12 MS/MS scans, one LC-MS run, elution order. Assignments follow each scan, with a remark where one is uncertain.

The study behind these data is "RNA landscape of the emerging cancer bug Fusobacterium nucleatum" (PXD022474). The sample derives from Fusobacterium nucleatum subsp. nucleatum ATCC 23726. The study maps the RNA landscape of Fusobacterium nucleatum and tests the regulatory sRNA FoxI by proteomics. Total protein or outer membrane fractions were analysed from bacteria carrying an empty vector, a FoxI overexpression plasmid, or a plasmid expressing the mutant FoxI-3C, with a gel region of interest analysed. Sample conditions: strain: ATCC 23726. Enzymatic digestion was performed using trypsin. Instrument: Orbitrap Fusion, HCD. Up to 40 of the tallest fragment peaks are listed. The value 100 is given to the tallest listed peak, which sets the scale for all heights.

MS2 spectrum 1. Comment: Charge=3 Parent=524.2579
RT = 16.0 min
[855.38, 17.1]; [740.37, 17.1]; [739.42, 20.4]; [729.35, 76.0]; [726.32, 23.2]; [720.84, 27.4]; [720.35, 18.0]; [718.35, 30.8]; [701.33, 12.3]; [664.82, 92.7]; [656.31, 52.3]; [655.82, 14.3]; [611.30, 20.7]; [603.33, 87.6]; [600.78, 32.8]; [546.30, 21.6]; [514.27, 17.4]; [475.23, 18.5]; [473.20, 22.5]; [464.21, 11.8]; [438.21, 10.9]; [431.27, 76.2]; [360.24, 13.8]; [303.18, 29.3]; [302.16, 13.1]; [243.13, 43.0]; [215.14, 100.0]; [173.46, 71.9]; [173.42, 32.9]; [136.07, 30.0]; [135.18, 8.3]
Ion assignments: 726.32 is y6, 600.78 is y10^2, 664.82 is y11^2, 243.13 is b2, 603.33 is b5, 302.16 is b5^2, 655.82 is b11^2, 656.31 is y11-17^2, 215.14 is a2, 136.07 is imm. Y
Assignment: EIKMTEIC(cam)AYANK, 80%
Observed mass: 1569.752 Da

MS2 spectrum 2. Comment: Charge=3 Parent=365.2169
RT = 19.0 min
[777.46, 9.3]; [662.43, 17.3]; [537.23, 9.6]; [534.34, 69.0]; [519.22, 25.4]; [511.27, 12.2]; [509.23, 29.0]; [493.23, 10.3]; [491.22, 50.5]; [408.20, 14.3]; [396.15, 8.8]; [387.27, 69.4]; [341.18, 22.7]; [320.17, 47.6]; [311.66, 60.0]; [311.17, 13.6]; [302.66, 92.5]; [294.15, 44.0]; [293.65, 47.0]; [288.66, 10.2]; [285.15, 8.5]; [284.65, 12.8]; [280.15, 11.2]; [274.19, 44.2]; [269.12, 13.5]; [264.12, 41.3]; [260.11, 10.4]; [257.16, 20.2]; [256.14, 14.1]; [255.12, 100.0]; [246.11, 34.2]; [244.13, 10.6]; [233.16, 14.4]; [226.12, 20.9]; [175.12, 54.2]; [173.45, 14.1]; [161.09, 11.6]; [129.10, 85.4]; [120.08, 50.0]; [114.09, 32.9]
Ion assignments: 175.12 is y1, 274.19 is y2, 387.27 is y3, 534.34 is y4, 662.43 is y5, 777.46 is y6, 257.16 is y2-17, 120.08 is imm. F
Assignment: KTSDKFIVR, 99%
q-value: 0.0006; Observed mass: 1092.629 Da; Stretches of unproven order: K1-S3

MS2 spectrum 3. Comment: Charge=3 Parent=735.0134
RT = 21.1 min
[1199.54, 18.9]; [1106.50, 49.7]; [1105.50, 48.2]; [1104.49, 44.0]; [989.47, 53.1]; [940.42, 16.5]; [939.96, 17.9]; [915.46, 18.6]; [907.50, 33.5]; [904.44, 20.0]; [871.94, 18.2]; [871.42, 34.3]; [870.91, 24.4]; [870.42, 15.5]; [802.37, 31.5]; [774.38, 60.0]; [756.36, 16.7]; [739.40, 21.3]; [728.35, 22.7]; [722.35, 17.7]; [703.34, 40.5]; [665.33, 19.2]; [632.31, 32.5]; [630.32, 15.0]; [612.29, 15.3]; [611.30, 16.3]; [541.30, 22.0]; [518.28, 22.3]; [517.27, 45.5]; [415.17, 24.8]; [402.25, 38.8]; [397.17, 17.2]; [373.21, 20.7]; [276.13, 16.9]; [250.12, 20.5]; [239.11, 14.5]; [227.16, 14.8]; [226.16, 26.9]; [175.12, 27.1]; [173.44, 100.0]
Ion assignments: 175.12 is y1, 402.25 is y3, 517.27 is y4, 632.31 is y5, 703.34 is y6, 774.38 is y7, 989.47 is y9, 1104.49 is y10, 665.33 is y12^2, 722.35 is y13^2, 415.17 is b3, 756.36 is y7-18, 397.17 is b3-18, 611.30 is b5-18, 612.29 is b5-17, 250.12 is a2, 226.16 is int PK, 1105.50 is y10 M+1, 1106.50 is y10 M+2
Assignment: NYHTLMNPKDSQAADDQVR, 99%
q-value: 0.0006; Observed mass: 2202.018 Da; Stretches of unproven order: N1-H3, T4-M6, P8-K9, S11-Q12, Q17-V18

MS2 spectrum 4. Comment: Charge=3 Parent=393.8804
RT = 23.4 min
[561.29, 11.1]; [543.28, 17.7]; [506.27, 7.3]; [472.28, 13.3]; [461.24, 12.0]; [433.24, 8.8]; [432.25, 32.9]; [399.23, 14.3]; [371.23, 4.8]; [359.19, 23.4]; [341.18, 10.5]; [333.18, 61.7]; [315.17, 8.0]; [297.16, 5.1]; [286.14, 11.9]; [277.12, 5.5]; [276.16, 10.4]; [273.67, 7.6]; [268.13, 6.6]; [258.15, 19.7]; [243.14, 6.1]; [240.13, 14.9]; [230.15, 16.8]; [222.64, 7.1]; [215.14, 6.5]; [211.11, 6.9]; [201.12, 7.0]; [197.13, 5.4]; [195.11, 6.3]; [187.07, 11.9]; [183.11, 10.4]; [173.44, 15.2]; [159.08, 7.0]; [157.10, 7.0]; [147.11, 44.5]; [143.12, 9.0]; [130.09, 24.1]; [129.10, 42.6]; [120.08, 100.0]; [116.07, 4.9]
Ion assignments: 147.11 is y1, 276.16 is y2, 333.18 is y3, 432.25 is y4, 561.29 is y5, 230.15 is b2, 359.19 is b3, 472.28 is b4, 129.10 is y1-18, 130.09 is y1-17, 258.15 is y2-18, 315.17 is y3-18, 543.28 is y5-18, 341.18 is b3-18, 157.10 is int VG, 159.08 is int GE-28, 187.07 is int GE, 215.14 is int EI-28, 243.14 is int EI, 268.13 is int EVG-18, 277.12 is int FE, 286.14 is int EVG, 120.08 is imm. F
Assignment: TKEIFEVGEK, 99%
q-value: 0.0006; Observed mass: 1178.619 Da; Stretches of unproven order: T1-K2

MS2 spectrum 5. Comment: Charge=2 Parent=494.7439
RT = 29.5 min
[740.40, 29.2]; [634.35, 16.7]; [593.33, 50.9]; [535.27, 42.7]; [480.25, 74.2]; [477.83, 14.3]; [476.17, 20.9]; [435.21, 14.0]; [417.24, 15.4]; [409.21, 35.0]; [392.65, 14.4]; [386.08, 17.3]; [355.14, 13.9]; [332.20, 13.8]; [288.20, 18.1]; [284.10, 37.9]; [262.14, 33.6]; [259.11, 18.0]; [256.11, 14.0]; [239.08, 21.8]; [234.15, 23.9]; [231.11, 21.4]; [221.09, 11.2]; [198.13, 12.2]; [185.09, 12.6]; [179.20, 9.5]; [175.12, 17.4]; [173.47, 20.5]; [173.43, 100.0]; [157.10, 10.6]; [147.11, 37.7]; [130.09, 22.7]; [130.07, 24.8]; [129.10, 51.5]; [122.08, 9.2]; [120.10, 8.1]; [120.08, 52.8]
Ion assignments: 147.11 is y1, 262.14 is y2, 409.21 is y3, 480.25 is y4, 593.33 is y5, 740.40 is y6, 129.10 is y1-18, 130.09 is y1-17, 185.09 is b2-64, 221.09 is a2, 332.20 is int FLA, 120.08 is imm. F
Assignment: M(ox)TFLAFDK, 99%
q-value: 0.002; Observed mass: 987.473 Da; Stretches of unproven order: M1-T2

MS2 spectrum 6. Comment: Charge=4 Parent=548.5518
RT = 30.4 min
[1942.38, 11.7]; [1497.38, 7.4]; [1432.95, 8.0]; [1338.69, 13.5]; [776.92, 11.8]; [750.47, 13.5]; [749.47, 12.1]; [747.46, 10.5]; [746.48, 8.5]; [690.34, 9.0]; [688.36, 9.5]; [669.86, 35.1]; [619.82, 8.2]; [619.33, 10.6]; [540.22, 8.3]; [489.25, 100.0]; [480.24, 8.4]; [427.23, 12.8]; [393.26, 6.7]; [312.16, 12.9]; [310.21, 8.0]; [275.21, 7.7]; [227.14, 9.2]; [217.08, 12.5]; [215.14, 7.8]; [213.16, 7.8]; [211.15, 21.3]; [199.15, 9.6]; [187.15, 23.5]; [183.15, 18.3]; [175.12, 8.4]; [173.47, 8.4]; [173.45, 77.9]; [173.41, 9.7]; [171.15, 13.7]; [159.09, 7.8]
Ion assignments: 275.21 is y2, 619.33 is y10^2, 1338.69 is y11, 669.86 is y11^2, 776.92 is y13^2, 217.08 is b2, 427.23 is b4, 312.16 is b3-18
Assignment: DTLPLVTITDENEKFSLKK, 90%
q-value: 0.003; Observed mass: 2190.178 Da; Stretches of unproven order: D1-T2, L3-P4, L5-V6, T7-I8, D10-L17

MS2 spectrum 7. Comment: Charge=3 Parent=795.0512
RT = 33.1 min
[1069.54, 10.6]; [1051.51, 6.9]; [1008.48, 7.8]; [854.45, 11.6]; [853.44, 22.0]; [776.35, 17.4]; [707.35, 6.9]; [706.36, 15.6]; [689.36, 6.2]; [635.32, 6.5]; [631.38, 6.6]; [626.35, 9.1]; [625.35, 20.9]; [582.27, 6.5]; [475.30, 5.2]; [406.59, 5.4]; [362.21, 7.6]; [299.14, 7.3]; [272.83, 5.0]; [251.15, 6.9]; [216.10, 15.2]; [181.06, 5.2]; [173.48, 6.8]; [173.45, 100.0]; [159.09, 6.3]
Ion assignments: 362.21 is y3, 475.30 is y4, 635.32 is y5, 706.36 is y6, 853.44 is y7, 251.15 is b2, 625.35 is b5, 1069.54 is b9, 1051.51 is b9-18, 299.14 is int PSN
Assignment: HLINFIDESPSNYFAC(cam)INTK, 90%
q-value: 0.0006; Observed mass: 2382.132 Da; Stretches of unproven order: H1-L2, I3-F5, I6-S9, P10-Y13, N18-K20

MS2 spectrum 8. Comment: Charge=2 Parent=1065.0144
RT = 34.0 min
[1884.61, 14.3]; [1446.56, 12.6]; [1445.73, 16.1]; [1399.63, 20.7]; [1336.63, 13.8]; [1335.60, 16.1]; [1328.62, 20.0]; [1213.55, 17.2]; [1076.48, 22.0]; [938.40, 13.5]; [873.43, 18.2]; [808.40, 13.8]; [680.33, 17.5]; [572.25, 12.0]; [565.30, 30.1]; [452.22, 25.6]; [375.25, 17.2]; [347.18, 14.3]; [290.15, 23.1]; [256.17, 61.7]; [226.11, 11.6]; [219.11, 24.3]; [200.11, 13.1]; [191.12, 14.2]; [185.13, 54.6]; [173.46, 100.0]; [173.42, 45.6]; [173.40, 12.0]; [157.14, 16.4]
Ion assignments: 452.22 is y4, 565.30 is y5, 680.33 is y6, 808.40 is y7, 1328.62 is y11, 1399.63 is y12, 185.13 is b2, 256.17 is b3, 873.43 is y8-64, 157.14 is a2, 290.15 is int AFA
Assignment: ALAFAQQADYLEQDLAM(ox)SK, 90%
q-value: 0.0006; Observed mass: 2128.014 Da; Stretches of unproven order: A1-L2, F4-Q7, D9-E12, A16-K19

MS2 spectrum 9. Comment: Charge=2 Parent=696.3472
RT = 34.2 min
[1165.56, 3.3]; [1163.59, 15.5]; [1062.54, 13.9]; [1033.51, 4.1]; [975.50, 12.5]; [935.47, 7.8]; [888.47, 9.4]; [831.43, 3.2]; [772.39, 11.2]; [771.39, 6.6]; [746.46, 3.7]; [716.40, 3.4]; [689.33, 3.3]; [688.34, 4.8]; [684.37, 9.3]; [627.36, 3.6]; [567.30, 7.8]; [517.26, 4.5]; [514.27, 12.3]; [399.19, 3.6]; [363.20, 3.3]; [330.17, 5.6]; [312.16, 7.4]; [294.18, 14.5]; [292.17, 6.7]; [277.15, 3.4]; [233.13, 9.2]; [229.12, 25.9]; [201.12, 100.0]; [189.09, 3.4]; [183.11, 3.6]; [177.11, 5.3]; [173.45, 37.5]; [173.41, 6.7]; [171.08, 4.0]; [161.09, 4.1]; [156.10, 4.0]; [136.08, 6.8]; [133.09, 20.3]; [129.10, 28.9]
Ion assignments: 294.18 is y2, 514.27 is y4, 627.36 is y5, 684.37 is y6, 831.43 is y7, 888.47 is y8, 975.50 is y9, 1062.54 is y10, 1163.59 is y11, 229.12 is b2, 330.17 is b3, 935.47 is b10, 277.15 is y2-17, 312.16 is b3-18, 399.19 is b4-18, 201.12 is a2, 161.09 is int TS-28, 171.08 is int TS-18, 189.09 is int TS, 292.17 is int YK, 136.08 is imm. Y
Assignment: DITSSGFGLGYKF, 85%; alternatively DITSSGFGIGYKF, 15%
I/L variants: identical fragment masses.
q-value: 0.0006; Observed mass: 1390.680 Da; Stretches of unproven order: D1-I2, K12-F13

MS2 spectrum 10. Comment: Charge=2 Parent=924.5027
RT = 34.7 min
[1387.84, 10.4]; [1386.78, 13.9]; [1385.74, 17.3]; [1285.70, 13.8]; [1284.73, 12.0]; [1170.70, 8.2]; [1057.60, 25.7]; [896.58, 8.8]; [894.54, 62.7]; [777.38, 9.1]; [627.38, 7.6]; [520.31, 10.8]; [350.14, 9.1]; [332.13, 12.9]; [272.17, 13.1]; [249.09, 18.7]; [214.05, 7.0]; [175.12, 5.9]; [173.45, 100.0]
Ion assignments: 175.12 is y1, 272.17 is y2, 627.38 is y5, 894.54 is y8, 1057.60 is y9, 1170.70 is y10, 1284.73 is y11, 249.09 is b2, 350.14 is b3, 332.13 is b3-18
Assignment: TM(ox)TLTNLYPGIEILPR, 99%
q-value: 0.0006; Observed mass: 1846.991 Da; Stretches of unproven order: T1-M2, L4-T5, P9-I11, E12-L14

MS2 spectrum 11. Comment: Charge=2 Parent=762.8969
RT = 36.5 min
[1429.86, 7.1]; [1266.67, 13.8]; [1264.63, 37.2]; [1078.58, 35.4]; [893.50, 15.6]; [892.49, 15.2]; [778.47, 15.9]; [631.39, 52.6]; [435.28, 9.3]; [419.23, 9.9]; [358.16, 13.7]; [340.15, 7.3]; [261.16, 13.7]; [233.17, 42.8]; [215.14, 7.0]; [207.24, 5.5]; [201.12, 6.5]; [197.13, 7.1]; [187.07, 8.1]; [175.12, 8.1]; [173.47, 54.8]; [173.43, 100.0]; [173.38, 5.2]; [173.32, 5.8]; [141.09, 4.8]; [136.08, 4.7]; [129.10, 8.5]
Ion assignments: 175.12 is y1, 435.28 is y3, 631.39 is y5, 778.47 is y6, 892.49 is y7, 1078.58 is y9, 1264.63 is y11, 261.16 is b2, 233.17 is a2, 187.07 is int GE, 197.13 is int PV, 893.50 is y7 M+1
Assignment: LFGEGENFPVLFR, 99%
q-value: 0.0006; Observed mass: 1523.779 Da; Stretches of unproven order: L1-F2, G3-E4, G5-E6, P9-V10, L11-F12

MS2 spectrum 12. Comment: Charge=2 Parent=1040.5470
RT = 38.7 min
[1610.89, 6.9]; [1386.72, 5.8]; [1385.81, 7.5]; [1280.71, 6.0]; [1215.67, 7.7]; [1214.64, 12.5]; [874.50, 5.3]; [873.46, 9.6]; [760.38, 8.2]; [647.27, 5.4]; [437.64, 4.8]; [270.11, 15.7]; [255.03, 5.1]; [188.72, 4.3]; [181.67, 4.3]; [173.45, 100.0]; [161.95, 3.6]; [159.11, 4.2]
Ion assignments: 760.38 is y6, 873.46 is y7, 1214.64 is y10, 1610.89 is y14
Assignment: SIPGDPEGIDLILLIDEDR, 60%
Observed mass: 2079.079 Da